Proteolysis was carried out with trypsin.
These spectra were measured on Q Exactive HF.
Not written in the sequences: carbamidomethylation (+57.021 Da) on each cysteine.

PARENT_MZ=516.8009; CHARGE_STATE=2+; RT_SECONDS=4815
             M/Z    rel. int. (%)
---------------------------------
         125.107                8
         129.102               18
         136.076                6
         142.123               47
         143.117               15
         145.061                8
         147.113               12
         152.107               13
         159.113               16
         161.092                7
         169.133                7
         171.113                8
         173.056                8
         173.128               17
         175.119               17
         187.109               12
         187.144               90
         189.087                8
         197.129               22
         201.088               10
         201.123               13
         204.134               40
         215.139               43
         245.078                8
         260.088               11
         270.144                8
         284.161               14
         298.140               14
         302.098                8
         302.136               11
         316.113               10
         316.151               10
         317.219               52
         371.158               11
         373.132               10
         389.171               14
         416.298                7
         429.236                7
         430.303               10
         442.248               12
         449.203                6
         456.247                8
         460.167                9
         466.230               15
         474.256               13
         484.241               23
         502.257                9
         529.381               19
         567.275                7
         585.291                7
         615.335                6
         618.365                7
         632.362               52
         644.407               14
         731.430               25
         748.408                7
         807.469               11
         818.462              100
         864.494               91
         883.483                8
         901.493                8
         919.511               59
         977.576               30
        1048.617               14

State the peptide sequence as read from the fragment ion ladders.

Precursor m/z = 516.8009, charge = 2+, neutral mass = 1031.587 Da.

Starting from water plus a proton (19.018), the y series reads from the C-terminus:
y1 147.113: +128.095 = K
y2 204.134: +57.021 = G
y3 317.219: +113.085 = L/I
y4 430.303: +113.084 = L/I
y6 632.362: +202.059 = a gap that fits A + M, or D + S (order open)
y7 731.430: +99.068 = V
y8 818.462: +87.032 = S
y9 919.511: +101.049 = T
Interval from the last y ion to the full peptide (MH+): 113.08 = L/I

The steps fix LTSV{202.059}LLGK, where a mass stands for residues that they leave open. Read L as L or I.

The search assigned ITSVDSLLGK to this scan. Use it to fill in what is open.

DS weighs 202.059, for the gap of 202.059.
Calculated mass 1031.586 Da; observed 1031.587 Da.

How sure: 99%
Fragment matches:
- y1, 147.113
- y2, 204.134
- y3, 317.219
- y4, 430.303
- y6, 632.362
- y7, 731.430
- y8, 818.462
- y9, 919.511
- b2, 215.139
- y1-18, 129.102
- y2-17, 187.109
- y6-17, 615.335
- y9-18, 901.493
- b2-18, 197.129
- b3-18, 284.161
- b6-18, 585.291
- a2, 187.144
- internal-LG-28, 143.117
- internal-TS-28, 161.092
- internal-LG, 171.113
- internal-TS, 189.087
- internal-DSL-18, 298.140
- internal-SVD, 302.136
- internal-DSL, 316.151
- internal-DSLL, 429.236
Further peaks fit a co-eluting peptide: LSGDEAIGYDIIKR (3+), giving y1 175.119, b2 201.123, y3 416.298, y4 529.381, y5 644.407, y6 807.469, y7 864.494, y8 977.576, y9 1048.617